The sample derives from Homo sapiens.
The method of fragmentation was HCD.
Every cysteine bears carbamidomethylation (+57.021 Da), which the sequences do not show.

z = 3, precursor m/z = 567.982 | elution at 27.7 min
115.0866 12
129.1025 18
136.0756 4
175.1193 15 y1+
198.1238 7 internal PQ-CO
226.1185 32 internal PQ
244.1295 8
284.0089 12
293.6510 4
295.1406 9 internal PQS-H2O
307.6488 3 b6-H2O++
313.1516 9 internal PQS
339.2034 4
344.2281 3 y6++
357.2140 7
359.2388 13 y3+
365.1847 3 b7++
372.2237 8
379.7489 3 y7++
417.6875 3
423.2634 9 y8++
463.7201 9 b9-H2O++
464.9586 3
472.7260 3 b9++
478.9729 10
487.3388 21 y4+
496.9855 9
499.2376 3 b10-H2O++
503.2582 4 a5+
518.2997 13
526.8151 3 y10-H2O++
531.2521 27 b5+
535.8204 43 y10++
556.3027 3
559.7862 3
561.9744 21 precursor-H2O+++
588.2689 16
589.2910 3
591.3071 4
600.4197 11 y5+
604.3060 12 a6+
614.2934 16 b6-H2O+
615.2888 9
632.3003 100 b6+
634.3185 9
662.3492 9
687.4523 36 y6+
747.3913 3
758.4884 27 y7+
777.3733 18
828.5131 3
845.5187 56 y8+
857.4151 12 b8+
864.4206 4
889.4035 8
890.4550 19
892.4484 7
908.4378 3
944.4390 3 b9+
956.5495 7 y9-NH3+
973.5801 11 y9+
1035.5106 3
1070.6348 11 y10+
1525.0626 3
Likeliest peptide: RDTSATPQSASIKALR [near certain, 99%]
Mods: none; Calculated monoisotopic mass: 1700.9169 Da; Bonds covered: 10 of 15; Source protein: Platelet-derived growth factor D (PDGFD, Q9GZP0); Residues: 19-34; Organism: Homo sapiens; Observed mass: 1700.924 Da; Order taken from the database: R1-A5, A14-L15